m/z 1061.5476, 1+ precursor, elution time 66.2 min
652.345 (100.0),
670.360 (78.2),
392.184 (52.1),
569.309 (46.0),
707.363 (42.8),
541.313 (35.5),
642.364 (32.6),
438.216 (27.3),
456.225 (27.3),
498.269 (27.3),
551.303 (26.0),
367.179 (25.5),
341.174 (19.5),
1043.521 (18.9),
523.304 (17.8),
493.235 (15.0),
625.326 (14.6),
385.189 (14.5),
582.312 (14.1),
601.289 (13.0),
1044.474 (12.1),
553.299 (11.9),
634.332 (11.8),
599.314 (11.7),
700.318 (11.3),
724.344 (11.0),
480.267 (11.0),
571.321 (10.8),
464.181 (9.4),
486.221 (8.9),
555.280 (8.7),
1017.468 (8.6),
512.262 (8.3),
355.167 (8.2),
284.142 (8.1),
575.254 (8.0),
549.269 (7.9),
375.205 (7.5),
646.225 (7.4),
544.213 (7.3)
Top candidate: APWTLTPEF
Conf.: 0.99
Modified residues: none | Chemical formula: C52H72N10O14 | Precursor error: +16.4 ppm | Bonds covered: 4 of 8 | Observed mass: 1060.540 Da | Stretches of unproven order: A1-W3, P7-F9
Ions assigned: 392.184 y3, 493.235 y4, 707.363 y6, 456.225 b4, 569.309 b5, 670.360 b6, 438.216 b4-H2O, 551.303 b5-H2O, 652.345 b6-H2O, 541.313 a5, 642.364 a6, 1043.521 prec-H2O, 284.142 internal-PW, 367.179 internal-PWT-H2O, 385.189 internal-PWT, 498.269 internal-PWTL, 599.314 internal-PWTLT

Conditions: Sample species: Homo sapiens. No protease was used to prepare these peptides. For these measurements the instrument was timsTOF SCP.